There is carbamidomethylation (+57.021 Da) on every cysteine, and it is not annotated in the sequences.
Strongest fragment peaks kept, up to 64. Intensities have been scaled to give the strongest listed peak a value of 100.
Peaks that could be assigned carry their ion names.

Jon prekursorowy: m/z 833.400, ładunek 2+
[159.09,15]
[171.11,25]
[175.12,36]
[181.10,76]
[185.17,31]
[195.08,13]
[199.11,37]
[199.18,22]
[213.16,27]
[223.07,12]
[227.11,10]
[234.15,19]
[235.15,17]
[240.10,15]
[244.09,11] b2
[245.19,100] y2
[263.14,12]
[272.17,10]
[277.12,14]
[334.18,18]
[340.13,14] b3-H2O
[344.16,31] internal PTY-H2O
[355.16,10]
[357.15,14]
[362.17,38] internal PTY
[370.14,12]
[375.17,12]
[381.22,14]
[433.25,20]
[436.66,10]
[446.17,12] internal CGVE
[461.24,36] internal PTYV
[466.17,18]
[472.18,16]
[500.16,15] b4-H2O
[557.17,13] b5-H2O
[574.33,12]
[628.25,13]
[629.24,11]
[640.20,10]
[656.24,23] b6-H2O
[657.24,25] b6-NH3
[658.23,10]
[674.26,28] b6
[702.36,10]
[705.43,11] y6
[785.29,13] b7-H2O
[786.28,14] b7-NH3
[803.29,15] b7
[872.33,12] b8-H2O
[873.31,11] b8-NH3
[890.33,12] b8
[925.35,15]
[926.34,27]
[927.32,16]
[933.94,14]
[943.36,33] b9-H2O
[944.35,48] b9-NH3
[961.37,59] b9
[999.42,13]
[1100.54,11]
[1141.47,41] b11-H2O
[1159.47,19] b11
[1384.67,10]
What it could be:
1) ENNCGVESAPTYVLI: 0.99
PTMs: only the fixed ones
Elemental formula: C71H112N18O26S
Calculated monoisotopic mass: 1664.7716 Da
Matched intensity: 47%
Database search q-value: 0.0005
Residues the ladder does not order: E1-N2, N3-V6, P10-T11, Y12-V13

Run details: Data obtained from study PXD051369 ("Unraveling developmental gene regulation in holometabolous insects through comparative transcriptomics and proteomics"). The sample material stems from Bombyx mori. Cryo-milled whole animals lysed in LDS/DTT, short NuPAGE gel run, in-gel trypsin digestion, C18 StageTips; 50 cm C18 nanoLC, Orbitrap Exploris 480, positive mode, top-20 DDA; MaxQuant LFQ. Conditions of this sample: material: whole animal; time: egg, freshly laid (white); stage: egg. For digestion, trypsin was used. Instrument: Orbitrap Exploris 480 (fragmentation by HCD).